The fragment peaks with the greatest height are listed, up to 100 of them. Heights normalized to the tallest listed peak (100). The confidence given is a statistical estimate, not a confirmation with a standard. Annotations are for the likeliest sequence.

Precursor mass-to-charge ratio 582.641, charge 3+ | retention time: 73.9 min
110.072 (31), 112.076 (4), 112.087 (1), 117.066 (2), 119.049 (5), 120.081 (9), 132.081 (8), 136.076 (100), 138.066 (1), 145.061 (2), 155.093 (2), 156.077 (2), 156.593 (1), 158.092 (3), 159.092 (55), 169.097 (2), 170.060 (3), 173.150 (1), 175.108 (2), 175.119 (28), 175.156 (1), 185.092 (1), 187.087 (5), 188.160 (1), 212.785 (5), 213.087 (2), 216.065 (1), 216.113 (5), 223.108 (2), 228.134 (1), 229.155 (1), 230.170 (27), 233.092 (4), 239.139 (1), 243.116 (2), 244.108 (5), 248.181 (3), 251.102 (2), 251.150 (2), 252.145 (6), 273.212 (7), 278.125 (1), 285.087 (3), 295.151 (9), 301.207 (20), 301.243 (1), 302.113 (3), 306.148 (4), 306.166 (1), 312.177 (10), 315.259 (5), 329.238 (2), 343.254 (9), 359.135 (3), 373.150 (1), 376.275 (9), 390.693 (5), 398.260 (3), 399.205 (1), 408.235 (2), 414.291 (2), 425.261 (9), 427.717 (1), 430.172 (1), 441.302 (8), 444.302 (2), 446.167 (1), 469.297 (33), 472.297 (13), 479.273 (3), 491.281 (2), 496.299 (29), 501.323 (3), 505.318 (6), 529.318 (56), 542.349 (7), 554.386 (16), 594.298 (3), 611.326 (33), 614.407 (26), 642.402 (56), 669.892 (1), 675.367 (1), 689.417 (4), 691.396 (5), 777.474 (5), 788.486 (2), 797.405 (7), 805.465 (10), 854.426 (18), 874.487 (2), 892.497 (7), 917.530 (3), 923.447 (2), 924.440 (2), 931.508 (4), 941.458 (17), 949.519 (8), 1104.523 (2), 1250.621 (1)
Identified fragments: 175.119 = y1 +R; 312.177 = y2 +H; 156.593 = y2^2; 425.261 = y3 +L; 496.299 = y4 +A; 611.326 = y5 +D; 306.166 = y5^2; 797.405 = y6 +W; 399.205 = y6^2; 854.426 = y7 +G; 427.717 = y7^2; 941.458 = y8 +S; 1104.523 = y9 +Y; 343.254 = b1 +[TMT6plex]-L; 472.297 = b2 +E; 529.318 = b3 +G; 642.402 = b4 +L; 805.465 = b5 +Y; 892.497 = b6 +S; 949.519 = b7 +G; 1250.621 = b9 +WD; 158.092 = y1-NH3; 295.151 = y2-NH3; 408.235 = y3-NH3; 479.273 = y4-NH3; 594.298 = y5-NH3; 390.693 = y6-NH3^2; 923.447 = y8-H2O; 924.440 = y8-NH3; 874.487 = b6-H2O; 931.508 = b7-H2O; 315.259 = a1; 444.302 = a2; 501.323 = a3; 614.407 = a4; 777.474 = a5; 117.066 = internal-SG-CO; 145.061 = internal-SG; 216.113 = internal-GW-CO; 223.108 = internal-YS-CO; 233.092 = internal-YS-H2O; 244.108 = internal-GW; 251.102 = internal-YS; 251.150 = internal-LH; 302.113 = internal-WD; 359.135 = internal-GWD; 373.150 = internal-WDA; 430.172 = internal-GWDA; 446.167 = internal-SGWD; 110.072 = immonium H; 112.087 = immonium R-NH3; 136.076 = immonium Y; 159.092 = immonium W; 230.170 = tag ion
Proposed sequence: [TMT6plex]-LEGLYSGWDALHR (prob. 0.99)
Molecular formula: C77[13C]4H121N20[15N]O22
Calculated mass: 1744.9100 Da
Share of listed intensity explained: 75%
Cleavages seen: 12 of 12
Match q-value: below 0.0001
From protein: Spectrin beta chain (SPTB, A0A3Q2HTV6)
Position in protein: 1143-1155
Species: Equus caballus
Neutral mass: 1744.901 Da
Probable second peptide in the scan: [TMT6plex]-LAQFVEHWEK[TMT6plex]/3 at m/z 582.33, with 376.275 = y1; 414.291 = b2; 505.318 = y2; 542.349 = b3; 689.417 = b4; 691.396 = y3; 788.486 = b5; 917.530 = b6

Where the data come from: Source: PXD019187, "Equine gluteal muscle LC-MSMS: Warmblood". Source organism: Equus caballus. Conditions of this sample: strain: Warmblood; material: gluteus medius muscle; mixed groups: myofibrillar myopathy and control horses in one TMT10 set; extract: RIPA buffer protein extract, tryptic peptides. The peptides come from proteins digested with trypsin. Mass spectrometer: Q Exactive HF.